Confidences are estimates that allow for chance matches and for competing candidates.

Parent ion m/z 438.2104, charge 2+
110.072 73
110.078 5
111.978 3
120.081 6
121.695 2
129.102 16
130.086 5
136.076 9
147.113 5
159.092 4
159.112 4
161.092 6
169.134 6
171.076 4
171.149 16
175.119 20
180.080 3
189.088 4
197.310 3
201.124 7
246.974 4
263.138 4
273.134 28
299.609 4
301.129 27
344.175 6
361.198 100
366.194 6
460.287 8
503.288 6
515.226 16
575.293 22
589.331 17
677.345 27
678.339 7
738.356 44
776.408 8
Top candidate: HYN(deam)VWR
Conf.: probable, 90%
Chemical formula: C41H54N12O10
Intensity explained: 65%
Cleavages seen: 4 of 5
Fragment ions:
  175.119 y1+
  361.198 y2+
  575.293 y4+
  738.356 y5+
  301.129 b2+
  515.226 b4+
  344.175 y2-NH3+
  273.134 a2+
  110.072 immonium H
  136.076 immonium Y
  159.092 immonium W

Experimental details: Biological source: Homo sapiens. Peptides were fragmented with HCD.